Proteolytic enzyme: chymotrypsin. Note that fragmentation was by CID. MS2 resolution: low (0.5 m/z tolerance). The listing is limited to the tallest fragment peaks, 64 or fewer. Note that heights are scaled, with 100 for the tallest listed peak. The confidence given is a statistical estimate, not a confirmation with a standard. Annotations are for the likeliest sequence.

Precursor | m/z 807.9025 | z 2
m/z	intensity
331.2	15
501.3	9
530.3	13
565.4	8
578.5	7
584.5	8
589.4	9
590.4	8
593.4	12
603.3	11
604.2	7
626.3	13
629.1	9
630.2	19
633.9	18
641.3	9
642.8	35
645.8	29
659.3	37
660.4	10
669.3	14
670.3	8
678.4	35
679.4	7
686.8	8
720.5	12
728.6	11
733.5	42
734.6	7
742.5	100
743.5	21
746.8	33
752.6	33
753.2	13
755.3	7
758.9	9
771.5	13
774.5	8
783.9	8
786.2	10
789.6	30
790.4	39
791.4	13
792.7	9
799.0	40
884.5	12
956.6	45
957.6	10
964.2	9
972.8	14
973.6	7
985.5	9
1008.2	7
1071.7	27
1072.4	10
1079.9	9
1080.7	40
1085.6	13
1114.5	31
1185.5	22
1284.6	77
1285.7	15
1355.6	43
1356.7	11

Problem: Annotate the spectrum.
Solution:
| m/z | ion |
|---|---|
| 331.2 | y_3 |
| 501.3 | y_5 |
| 956.6 | y_9 |
| 1085.6 | y_10 |
| 530.3 | b_5 |
| 659.3 | b_6 |
| 884.5 | b_8 |
| 985.5 | b_9 |
| 1114.5 | b_10 |
| 1185.5 | b_11 |
| 593.4 | b_11^2 |
| 1284.6 | b_12 |
| 642.8 | b_12^2 |
| 1355.6 | b_13 |
| 678.4 | b_13^2 |
| 742.5 | b_14^2 |
| 641.3 | b_6-H2O |
| 799.0 | p-H2O^2 |
| 660.4 | b_6 13C |
| 957.6 | y_9 13C |
| 1285.7 | b_12 13C |
| 1356.7 | b_13 13C |

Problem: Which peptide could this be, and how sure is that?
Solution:
#1 GTNEKEPQTEAVAQL | near certain

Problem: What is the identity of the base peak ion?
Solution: Assignment for m/z 742.5: b_14^2, i.e. the first 14 residues (GTNEKEPQTEAVAQ), charge 2+.

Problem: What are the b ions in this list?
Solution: b5, b6, b8, b9, b10, b11, b12, b13 and b14.